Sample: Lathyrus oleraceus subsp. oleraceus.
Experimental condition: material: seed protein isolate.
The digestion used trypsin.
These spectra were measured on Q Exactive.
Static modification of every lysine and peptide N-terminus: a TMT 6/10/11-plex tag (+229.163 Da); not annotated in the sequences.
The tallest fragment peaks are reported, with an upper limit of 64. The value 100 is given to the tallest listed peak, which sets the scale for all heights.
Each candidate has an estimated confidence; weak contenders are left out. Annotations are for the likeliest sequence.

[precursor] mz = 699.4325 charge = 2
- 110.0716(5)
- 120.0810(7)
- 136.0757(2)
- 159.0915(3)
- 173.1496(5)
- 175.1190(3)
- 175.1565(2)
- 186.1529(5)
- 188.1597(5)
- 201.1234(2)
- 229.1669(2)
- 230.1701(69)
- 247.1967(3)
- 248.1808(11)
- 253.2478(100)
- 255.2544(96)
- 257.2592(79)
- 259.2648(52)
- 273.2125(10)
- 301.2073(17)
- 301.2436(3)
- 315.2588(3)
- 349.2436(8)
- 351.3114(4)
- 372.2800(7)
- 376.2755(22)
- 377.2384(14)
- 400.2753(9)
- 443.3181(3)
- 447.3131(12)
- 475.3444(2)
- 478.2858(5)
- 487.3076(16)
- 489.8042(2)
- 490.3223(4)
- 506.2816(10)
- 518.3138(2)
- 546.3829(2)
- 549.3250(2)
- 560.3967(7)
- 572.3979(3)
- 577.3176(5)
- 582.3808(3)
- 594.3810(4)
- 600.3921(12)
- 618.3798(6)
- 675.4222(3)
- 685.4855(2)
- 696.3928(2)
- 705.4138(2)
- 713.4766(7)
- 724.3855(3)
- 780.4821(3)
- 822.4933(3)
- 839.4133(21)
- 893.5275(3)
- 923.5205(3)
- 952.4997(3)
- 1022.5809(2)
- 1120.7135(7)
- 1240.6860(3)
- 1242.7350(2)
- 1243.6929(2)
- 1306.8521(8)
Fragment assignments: {"y1 +K": 376.2755, "y2 +V": 475.3444, "y3 +A": 546.3829, "y5 +SF": 780.4821, "b1 +F": 377.2384, "b2 +L": 490.3223, "b3 +Q": 618.3798, "b4 +S": 705.4138, "b6 +FA": 923.5205, "b7 +V": 1022.5809, "a1": 349.2436, "Imm-F": 120.0810, "intact tag": 230.1701}
Candidate peptides:
#1 FLQSFAVK: 0.90
Modified residues: only the fixed ones; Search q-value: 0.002; Observed mass: 1396.850 Da
Likely interfering peptide: FEAFDLAK, charge 2, m/z 699.91; its peaks: y2 447.3131, b2 506.2816, y3 560.3967, b3 577.3176, y4 675.4222, b4 724.3855, y5 822.4933, b5 839.4133, y6 893.5275, b6 952.4997